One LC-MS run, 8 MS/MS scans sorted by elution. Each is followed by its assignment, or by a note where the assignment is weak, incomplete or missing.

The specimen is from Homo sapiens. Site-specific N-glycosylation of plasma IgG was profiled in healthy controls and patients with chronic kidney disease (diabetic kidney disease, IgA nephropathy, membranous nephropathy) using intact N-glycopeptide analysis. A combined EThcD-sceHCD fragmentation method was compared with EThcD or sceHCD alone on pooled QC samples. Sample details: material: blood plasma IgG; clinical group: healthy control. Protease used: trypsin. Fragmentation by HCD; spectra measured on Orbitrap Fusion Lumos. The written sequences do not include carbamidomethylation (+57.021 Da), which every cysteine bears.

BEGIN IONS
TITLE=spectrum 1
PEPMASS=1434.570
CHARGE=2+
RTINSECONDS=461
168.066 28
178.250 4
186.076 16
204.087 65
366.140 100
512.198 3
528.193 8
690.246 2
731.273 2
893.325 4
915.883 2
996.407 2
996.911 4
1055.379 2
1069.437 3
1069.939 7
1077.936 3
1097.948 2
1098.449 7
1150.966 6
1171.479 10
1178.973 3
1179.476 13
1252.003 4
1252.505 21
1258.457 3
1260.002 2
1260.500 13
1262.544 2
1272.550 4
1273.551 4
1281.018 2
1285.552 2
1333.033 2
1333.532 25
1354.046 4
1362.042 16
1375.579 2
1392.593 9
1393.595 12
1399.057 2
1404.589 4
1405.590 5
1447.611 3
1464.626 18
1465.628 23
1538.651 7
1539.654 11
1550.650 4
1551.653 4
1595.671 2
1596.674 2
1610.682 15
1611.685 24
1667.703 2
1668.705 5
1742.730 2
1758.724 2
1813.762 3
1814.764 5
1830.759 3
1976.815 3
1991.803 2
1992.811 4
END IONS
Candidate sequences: not identified
Precursor neutral mass: 2867.125 Da

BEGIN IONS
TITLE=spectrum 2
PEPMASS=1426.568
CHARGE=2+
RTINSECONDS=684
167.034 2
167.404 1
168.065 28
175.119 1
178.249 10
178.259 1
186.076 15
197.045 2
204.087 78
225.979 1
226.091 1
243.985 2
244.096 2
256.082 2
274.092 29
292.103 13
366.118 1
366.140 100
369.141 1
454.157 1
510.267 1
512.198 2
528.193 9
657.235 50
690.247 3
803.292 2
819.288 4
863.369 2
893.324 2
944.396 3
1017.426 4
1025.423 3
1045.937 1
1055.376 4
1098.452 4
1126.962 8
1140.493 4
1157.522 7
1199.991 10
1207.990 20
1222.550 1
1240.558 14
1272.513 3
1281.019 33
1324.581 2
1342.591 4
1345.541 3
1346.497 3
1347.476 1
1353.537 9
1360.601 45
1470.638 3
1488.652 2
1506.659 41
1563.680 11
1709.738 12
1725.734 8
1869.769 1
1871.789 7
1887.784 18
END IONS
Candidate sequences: unassigned
Precursor neutral mass: 2851.121 Da

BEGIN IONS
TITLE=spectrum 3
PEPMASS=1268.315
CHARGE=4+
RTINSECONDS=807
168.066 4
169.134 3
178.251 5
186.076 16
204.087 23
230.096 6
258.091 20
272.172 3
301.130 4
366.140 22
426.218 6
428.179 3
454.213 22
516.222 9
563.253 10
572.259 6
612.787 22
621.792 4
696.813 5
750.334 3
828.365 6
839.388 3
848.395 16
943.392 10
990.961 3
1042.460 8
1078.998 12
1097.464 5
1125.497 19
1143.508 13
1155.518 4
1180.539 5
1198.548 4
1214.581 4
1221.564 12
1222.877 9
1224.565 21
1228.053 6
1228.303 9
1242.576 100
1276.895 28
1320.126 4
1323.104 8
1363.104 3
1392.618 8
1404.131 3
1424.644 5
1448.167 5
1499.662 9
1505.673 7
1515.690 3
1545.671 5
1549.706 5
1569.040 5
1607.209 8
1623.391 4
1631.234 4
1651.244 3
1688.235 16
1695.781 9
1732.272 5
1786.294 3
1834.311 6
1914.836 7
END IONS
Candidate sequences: unidentified
Precursor neutral mass: 5069.231 Da

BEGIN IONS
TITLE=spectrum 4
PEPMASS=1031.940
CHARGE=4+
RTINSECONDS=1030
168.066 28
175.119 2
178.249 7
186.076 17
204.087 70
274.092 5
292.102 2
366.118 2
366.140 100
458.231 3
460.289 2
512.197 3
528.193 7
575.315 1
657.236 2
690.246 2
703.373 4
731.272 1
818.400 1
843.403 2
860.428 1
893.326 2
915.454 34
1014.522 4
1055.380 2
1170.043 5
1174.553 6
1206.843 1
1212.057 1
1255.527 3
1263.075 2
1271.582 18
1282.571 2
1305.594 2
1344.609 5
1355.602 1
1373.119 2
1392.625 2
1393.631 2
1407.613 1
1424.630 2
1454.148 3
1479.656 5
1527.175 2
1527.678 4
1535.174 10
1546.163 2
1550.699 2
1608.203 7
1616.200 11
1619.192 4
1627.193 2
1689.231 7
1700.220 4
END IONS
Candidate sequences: {"GLTFQQNASSMCVPDQDTAIR plus an N-glycan near 1785 Da; its composition is open, taking the precursor as the M+1 isotope peak": 0.90}
Precursor neutral mass: 4123.731 Da
Peak assignments: HexNAc-2H2O oxonium = 168.066 | y1 = 175.119 | HexNAc-H2O oxonium = 186.076 | HexNAc oxonium = 204.087 | HexHexNAc oxonium = 366.140 | y8^2 = 458.231 | y4 = 460.289 | Hex2HexNAc oxonium = 528.193 | y5 = 575.315 | y6 = 703.373 | y7 = 818.400 | b8-NH3 = 843.403 | b8 = 860.428 | y8 = 915.454 | y9 = 1014.522 | Y0^2 = 1170.043 | y10 = 1174.553 | Y1^2 = 1271.582 | y11 = 1305.594 | Y2^2 = 1373.119 | y12 = 1392.625 | y12 13C = 1393.631 | b13-NH3 = 1407.613 | b13 = 1424.630 | Y3^2 = 1454.148 | y13 = 1479.656 | Y4^2 = 1535.174 | y14 = 1550.699 | Y5^2 = 1616.200

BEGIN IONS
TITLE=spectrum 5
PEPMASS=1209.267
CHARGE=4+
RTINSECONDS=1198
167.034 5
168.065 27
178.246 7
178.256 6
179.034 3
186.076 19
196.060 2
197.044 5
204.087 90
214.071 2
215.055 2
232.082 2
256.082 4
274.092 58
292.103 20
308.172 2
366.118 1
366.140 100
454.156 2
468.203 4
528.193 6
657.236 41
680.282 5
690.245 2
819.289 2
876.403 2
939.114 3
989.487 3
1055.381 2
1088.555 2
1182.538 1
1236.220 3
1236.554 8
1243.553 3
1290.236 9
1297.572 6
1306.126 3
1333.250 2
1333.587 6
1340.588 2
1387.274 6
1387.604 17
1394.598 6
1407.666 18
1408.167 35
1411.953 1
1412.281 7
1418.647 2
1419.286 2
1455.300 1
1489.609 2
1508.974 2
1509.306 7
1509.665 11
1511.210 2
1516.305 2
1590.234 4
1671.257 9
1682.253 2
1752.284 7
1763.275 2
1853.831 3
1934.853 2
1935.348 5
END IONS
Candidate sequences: {"LGHCPDPVLVNGEFSSSGPVNVSDK plus an N-glycan near 2223 Da; its composition is open": 0.90}
Precursor neutral mass: 4833.039 Da
Peak assignments: HexNAc-2H2O oxonium = 168.065 | HexNAc-H2O oxonium = 186.076 | HexNAc oxonium = 204.087 | b3 = 308.172 | HexHexNAc oxonium = 366.140 | b4 = 468.203 | Hex2HexNAc oxonium = 528.193 | b6 = 680.282 | b8 = 876.403 | b9 = 989.487 | b10 = 1088.555 | Y0^2 = 1306.126 | Y1^2 = 1407.666 | Y1^2 13C = 1408.167 | Y3^2 = 1590.234 | Y4^2 = 1671.257 | Y5^2 = 1752.284

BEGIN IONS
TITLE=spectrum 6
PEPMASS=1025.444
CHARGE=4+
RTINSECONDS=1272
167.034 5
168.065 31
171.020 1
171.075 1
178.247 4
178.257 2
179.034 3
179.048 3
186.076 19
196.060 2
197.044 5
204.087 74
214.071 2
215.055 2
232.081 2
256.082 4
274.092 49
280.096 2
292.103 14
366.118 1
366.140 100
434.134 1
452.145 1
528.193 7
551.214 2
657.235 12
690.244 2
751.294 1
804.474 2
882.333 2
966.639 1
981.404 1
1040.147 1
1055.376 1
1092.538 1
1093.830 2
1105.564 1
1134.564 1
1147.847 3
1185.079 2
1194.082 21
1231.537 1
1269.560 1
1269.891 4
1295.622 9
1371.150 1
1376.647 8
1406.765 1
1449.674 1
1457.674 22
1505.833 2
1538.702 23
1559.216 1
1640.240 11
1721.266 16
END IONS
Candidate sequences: none found
Precursor neutral mass: 4097.747 Da

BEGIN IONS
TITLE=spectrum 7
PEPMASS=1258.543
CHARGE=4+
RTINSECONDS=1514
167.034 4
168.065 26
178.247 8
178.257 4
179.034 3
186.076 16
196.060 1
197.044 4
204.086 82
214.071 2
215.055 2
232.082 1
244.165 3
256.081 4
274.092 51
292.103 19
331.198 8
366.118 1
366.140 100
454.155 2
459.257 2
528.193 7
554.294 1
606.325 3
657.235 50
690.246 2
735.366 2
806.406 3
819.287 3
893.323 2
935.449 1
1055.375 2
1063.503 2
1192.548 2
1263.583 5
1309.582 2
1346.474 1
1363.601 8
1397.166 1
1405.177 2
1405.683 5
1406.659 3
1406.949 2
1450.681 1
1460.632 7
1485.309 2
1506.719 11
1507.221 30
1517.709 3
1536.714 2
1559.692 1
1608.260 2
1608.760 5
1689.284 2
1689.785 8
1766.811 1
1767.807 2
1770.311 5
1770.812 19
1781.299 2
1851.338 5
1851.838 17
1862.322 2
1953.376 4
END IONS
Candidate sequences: {"LPTQNITFQTESSVAEQEAEFQSPK carrying about 2222 Da of N-glycan of unsettled composition": 0.90}
Precursor neutral mass: 5030.143 Da
Peak assignments: HexNAc-2H2O oxonium = 168.065 | HexNAc-H2O oxonium = 186.076 | HexNAc oxonium = 204.086 | y2 = 244.165 | NeuAc-H2O oxonium = 274.092 | NeuAc oxonium = 292.103 | y3 = 331.198 | HexHexNAc oxonium = 366.140 | y4 = 459.257 | Hex2HexNAc oxonium = 528.193 | b5 = 554.294 | y5 = 606.325 | HexHexNAcNeuAc oxonium = 657.235 | y6 = 735.366 | y7 = 806.406 | y8 = 935.449 | y9 = 1063.503 | y10 = 1192.548 | y11 = 1263.583 | Y0^2 = 1405.177 | Y0^2 13C = 1405.683 | Y1^2 = 1506.719 | Y1^2 13C = 1507.221 | y14 = 1536.714 | Y2^2 = 1608.260 | Y2^2 13C = 1608.760 | Y3^2 = 1689.284 | y16 = 1766.811 | y16 13C = 1767.807 | Y4^2 = 1770.311 | Y4^2 13C = 1770.812 | Y5^2 = 1851.338 | Y5^2 13C = 1851.838

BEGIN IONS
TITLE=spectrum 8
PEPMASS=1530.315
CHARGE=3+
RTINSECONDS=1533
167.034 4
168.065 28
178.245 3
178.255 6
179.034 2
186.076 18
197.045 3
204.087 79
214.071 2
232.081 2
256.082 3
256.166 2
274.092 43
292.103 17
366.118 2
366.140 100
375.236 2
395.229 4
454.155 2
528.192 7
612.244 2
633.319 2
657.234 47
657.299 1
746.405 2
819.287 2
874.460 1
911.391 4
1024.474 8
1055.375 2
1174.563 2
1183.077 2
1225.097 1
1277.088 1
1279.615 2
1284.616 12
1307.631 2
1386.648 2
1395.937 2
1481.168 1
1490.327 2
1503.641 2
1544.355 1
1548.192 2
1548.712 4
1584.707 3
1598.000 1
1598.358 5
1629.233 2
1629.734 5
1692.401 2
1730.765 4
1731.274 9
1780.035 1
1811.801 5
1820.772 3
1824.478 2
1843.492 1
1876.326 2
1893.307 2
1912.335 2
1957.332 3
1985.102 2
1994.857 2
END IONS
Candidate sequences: {"AALAAFNAQNNGSNFQLEEISR with an N-glycan of about 2223 Da, composition not settled, taking the precursor as the M+1 isotope peak": 0.90}
Precursor neutral mass: 4587.923 Da
Peak assignments: HexNAc-2H2O oxonium = 168.065 | HexNAc-H2O oxonium = 186.076 | HexNAc oxonium = 204.087 | b3 = 256.166 | HexHexNAc oxonium = 366.140 | y3 = 375.236 | Hex2HexNAc oxonium = 528.192 | y5 = 633.319 | y6 = 746.405 | y7 = 874.460 | Y0^2 = 1183.077 | y11 = 1279.615 | Y1^2 = 1284.616 | Y4^2 = 1548.192 | Y5^2 = 1629.233 | Y5^2 13C = 1629.734